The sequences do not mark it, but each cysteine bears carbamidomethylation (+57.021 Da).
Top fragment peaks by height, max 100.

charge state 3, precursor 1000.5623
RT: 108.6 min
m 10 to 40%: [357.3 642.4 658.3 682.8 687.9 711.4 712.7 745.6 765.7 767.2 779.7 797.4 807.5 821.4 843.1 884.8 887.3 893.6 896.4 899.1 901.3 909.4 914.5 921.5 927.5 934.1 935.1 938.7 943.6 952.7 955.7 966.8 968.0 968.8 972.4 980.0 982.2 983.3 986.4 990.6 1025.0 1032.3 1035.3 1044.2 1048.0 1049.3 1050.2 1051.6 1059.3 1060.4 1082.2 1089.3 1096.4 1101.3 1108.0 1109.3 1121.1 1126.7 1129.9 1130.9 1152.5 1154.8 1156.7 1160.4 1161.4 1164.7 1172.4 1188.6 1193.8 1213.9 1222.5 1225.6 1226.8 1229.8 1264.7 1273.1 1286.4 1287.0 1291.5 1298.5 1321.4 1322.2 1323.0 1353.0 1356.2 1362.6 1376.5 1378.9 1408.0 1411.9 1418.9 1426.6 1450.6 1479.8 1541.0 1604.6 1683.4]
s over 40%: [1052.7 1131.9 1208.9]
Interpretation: unassigned
Observed mass: 2998.665 Da

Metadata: The digest was prepared with trypsin. The peptide ions were fragmented by CID. Expect fragment mass errors of up to 0.5 m/z.